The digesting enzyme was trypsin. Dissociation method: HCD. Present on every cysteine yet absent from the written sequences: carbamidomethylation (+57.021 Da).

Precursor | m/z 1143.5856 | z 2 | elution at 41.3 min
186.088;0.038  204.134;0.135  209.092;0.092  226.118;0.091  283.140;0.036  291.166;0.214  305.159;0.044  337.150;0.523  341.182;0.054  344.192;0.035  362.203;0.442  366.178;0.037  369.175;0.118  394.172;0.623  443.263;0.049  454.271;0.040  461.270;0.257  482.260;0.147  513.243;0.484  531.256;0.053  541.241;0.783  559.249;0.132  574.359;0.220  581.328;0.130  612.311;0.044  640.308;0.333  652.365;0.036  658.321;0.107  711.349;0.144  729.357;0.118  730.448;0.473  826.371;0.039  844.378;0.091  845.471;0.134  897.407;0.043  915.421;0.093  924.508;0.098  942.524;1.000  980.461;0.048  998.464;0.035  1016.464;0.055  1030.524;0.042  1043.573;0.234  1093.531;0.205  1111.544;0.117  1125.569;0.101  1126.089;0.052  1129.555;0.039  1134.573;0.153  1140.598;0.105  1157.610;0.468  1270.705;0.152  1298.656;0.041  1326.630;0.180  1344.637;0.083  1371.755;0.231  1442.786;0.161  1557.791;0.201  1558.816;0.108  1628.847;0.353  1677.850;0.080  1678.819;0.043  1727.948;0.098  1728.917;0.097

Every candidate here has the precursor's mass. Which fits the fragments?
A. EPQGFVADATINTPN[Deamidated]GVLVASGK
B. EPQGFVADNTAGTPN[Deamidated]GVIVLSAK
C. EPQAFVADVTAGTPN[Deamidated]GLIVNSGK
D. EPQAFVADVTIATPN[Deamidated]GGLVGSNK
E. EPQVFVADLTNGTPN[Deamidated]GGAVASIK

A: EPQGFVADATINTPN[Deamidated]GVLVASGK. The number of matched b and y ions is 25 for A, 9 for B, 6 for C, 1 for D and 1 for E.

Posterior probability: 0.99
Explained peaks:
186.09	int QG
204.13	y2
209.09	b2-H2O
226.12	int PQ
283.14	int PQG
291.17	y3
337.15	b3-H2O
344.19	y4-H2O
362.20	y4
369.18	int PN[Deamidated]GV
394.17	b4-H2O
443.26	y5-H2O
461.27	y5
482.26	int PN[Deamidated]GVL
531.26	a5
541.24	b5-H2O
559.25	b5
574.36	y6
581.33	int PN[Deamidated]GVLV
640.31	b6-H2O
658.32	b6
711.35	b7-H2O
729.36	b7
730.45	y8
826.37	b8-H2O
844.38	b8
845.47	y9
897.41	b9-H2O
915.42	b9
924.51	y10-H2O
942.52	y10
998.46	b10-H2O
1016.46	b10
1030.52	y21++
1043.57	y11
1111.54	b11-H2O
1129.56	b11
1134.57	prec-H2O++
1140.60	y12-NH3
1157.61	y12
1270.71	y13
1326.63	b13-H2O
1344.64	b13
1371.76	y14
1442.79	y15
1557.79	y16
1628.85	y17
1727.95	y18